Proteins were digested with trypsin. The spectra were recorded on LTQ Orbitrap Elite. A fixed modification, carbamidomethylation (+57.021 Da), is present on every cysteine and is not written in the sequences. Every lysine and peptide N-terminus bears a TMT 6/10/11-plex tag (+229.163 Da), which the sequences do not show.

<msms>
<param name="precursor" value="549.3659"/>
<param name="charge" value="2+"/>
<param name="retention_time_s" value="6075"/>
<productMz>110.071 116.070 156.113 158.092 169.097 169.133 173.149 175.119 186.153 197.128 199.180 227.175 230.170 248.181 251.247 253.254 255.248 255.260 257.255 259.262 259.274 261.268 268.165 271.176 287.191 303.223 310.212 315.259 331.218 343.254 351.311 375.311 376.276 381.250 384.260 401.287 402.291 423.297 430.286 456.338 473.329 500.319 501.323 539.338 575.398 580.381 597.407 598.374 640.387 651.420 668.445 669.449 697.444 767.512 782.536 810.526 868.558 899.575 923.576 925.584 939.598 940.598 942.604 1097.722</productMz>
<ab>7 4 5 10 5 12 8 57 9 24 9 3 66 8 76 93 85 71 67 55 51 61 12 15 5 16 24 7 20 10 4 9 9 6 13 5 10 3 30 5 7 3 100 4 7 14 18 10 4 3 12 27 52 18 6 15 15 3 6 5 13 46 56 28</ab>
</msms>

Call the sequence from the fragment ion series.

The precursor appears at m/z 549.3659 with charge 2+; its neutral mass is 1096.717 Da.

Here is the y series, read from the C-terminus and starting from water plus a proton (19.018):
y1 175.119: +156.101 = R
y3 401.287: +226.168 = perhaps L/I + L/I
y5 597.407: +196.120 = a gap consistent with P + V
y6 668.445: +71.038 = A
y7 767.512: +99.067 = V
Subtracting the last y ion from MH+: 330.21 = T with the terminal +229.16

Here is the b series, read from the N-terminus and starting from a proton (1.007):
b1 331.218: +330.211 = T with the terminal +229.16
b2 430.286: +99.068 = V
b3 501.323: +71.037 = A
b4 598.374: +97.051 = P
b5 697.444: +99.070 = V
b6 810.526: +113.082 = L/I
Spacing between the final b ion and MH+ minus water: 269.19 = a gap consistent with L/I + R

Between the cleavages of b 810.526 and y 175.119, by the precursor mass: 113.09 = L/I

Record: peptide TVAPVLIR, matched; mass 1096.717 Da, calculated. The steps do not tell L from I, so the letters chosen there are not shown by the ladders.

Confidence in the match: firm, 99%
Peak labels: 501.323 b3 | 230.170 intact tag | 175.119 y1 | 697.444 b5 | 430.286 b2 | 1097.722 p | 669.449 a5 | 310.212 PVL internal | 331.218 b1 | 597.407 y5 | 767.512 y7 | 303.223 a1 | 810.526 b6 | 271.176 y2-NH3 | 580.381 y5-NH3 | 384.260 y7++ | 668.445 y6 | 268.165 VAP internal | 402.291 a2 | 598.374 b4 | 158.092 y1-NH3 | 473.329 a3 | 782.536 a6 | 381.250 APVL internal | 401.287 y3 | 651.420 y6-NH3 | 423.297 PVLI internal